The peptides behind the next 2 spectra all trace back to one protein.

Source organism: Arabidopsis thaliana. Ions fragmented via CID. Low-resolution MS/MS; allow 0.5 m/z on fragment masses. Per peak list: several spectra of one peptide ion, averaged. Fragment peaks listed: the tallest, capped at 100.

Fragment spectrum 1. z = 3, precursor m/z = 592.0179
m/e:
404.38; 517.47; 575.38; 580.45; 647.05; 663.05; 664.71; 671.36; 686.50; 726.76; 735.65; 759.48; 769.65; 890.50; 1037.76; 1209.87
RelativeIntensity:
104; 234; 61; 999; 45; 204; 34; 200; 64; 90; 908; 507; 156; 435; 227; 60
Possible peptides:
* [iTRAQ8plex]-VLLEMFTANK[iTRAQ8plex] - 99%
What each peak is: b4 (759.48) | b5 (890.50) | b2 (517.47) | b6 (1037.76) | b1 (404.38) | b8 (1209.87)

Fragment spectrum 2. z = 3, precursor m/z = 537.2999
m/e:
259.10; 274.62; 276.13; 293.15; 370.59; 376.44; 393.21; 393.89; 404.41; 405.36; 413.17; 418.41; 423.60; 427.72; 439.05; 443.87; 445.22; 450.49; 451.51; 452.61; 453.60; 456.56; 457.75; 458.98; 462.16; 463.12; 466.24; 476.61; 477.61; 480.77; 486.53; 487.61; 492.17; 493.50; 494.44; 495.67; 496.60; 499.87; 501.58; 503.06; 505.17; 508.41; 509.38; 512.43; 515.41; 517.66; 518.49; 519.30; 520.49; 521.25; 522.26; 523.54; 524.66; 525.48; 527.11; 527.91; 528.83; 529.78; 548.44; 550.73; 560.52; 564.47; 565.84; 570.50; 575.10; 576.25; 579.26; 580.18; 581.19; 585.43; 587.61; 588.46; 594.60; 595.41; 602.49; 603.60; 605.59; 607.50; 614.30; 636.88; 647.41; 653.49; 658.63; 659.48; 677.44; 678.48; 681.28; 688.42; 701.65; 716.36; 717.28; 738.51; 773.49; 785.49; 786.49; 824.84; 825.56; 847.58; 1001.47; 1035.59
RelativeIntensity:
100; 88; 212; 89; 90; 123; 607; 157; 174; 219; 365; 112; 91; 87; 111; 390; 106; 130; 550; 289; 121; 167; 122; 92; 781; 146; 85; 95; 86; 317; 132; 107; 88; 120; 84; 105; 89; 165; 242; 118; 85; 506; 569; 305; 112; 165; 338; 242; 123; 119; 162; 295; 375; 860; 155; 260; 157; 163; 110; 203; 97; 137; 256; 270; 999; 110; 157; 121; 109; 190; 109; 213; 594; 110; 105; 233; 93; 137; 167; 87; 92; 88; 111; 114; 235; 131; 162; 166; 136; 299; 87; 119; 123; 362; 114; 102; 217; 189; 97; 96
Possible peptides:
* [iTRAQ8plex]-AFASGSPIIGETR - 99%
What each peak is: b9 2+ or y5 (575.10) | y4 or b7 2+ (462.16) | y7 2+ (393.21) | b10-H2O 2+ or b3 (594.60) | b6 2+ (413.17) | y7 (785.49) | b8 2+ (518.49) | b10 2+ (603.60) | y3 (405.36) | b6 (825.56) | y2 (276.13) | y6 (688.42) | b4 (681.28) | b5 (738.51) | y7 isotope (786.49) | b8 (1035.59)

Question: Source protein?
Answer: Gamma-aminobutyrate transaminase POP2, mitochondrial (POP2, Q94CE5).

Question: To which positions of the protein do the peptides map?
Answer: VLLEMFTANK (139-148), AFASGSPIIGETR (404-416).

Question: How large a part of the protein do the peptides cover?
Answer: In residues: 23 of 504, or 5%.